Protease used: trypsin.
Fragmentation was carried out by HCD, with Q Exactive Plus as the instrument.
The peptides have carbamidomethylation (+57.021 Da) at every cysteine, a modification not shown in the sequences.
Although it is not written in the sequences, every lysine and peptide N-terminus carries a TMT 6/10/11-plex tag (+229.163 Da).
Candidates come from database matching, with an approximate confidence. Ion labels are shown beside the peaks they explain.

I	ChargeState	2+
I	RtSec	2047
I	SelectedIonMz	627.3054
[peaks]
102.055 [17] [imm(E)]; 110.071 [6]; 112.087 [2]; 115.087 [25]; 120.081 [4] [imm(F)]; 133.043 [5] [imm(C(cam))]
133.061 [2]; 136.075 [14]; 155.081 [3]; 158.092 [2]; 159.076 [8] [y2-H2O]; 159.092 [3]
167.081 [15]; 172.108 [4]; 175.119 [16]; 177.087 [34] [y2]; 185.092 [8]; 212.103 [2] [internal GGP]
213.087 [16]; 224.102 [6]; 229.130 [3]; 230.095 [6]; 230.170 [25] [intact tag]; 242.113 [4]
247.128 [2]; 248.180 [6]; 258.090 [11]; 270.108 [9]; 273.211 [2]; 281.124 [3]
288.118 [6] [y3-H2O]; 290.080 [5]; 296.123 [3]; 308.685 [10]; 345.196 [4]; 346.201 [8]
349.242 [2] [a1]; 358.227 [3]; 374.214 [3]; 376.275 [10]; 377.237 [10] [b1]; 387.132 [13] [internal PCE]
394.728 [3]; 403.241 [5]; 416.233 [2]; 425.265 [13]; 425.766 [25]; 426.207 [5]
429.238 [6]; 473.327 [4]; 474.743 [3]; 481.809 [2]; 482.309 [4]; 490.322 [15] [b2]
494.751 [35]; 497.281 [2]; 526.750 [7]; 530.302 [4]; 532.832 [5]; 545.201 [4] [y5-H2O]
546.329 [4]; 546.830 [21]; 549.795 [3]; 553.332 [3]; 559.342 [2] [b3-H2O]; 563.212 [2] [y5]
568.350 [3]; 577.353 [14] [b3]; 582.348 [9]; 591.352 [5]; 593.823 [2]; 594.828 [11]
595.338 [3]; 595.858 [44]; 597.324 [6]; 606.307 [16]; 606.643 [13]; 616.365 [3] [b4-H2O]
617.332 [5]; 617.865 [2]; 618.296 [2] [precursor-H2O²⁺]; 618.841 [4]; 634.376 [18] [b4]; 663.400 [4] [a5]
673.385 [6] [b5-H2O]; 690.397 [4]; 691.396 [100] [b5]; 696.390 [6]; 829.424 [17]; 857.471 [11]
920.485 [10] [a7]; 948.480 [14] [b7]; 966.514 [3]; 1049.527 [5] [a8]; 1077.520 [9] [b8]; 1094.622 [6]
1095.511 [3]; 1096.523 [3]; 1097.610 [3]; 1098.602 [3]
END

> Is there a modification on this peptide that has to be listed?
None.

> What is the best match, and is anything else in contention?
- FLSGGPCETG (very high, 99%)
Probably mixed in: YFGVYDCESGVAQR, 3+, precursor 627.30. Ions: y1 = 175.119, y3 = 374.214, y5 = 530.302, b3 = 597.324, y6 = 617.332, b4 = 696.390